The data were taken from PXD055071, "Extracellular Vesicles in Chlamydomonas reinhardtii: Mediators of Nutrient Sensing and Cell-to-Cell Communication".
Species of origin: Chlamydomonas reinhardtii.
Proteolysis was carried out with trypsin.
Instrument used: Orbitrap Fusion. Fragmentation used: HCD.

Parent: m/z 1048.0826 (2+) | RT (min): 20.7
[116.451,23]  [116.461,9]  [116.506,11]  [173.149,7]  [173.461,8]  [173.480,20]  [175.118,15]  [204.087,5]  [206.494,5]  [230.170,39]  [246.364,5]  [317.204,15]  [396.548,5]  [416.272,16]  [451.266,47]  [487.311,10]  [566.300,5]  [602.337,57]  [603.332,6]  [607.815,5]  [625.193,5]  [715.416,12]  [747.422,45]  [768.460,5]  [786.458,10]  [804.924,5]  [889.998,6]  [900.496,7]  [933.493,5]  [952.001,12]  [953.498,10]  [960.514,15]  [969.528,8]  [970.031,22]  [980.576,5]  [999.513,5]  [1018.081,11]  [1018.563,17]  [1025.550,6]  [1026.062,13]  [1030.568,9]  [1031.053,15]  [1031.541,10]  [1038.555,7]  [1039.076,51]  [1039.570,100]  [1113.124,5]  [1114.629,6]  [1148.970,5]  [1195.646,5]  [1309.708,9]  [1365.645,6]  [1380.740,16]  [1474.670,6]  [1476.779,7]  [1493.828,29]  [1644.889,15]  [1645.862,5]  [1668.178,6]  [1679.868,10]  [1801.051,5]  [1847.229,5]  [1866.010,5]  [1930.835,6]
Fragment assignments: y1 +R = 175.118 | y3 +YL = 451.266 | y5 +K[TMT6plex]D[Carbamidomethyl] = 980.576 | y7 +TN = 1195.646 | y8 +N = 1309.708 | y9 +A = 1380.740 | y10 +L = 1493.828 | y10^2+ = 747.422 | y11^2+ +D = 804.924 | y12 +A = 1679.868 | y13^2+ +V = 889.998 | b1 +[TMT6plex]-S = 317.204 | b2 +V = 416.272 | b3 +A = 487.311 | b4 +D = 602.337 | b5 +L = 715.416 | b6 +A = 786.458 | b7 +N = 900.496 | b11 = 1644.889 | y10-NH3 = 1476.779 | b6-H2O = 768.460 | b13-H2O^2+ = 952.001 | precursor-H2O^2+ = 1039.076 | precursor-NH3^2+ = 1039.570 | tag ion = 230.170
Peptide call: [TMT6plex]-SVADLANTNK[TMT6plex]D[Carbamidomethyl]YLR
Estimated confidence: fair
Competing matches: none
Measured neutral mass: 2094.151 Da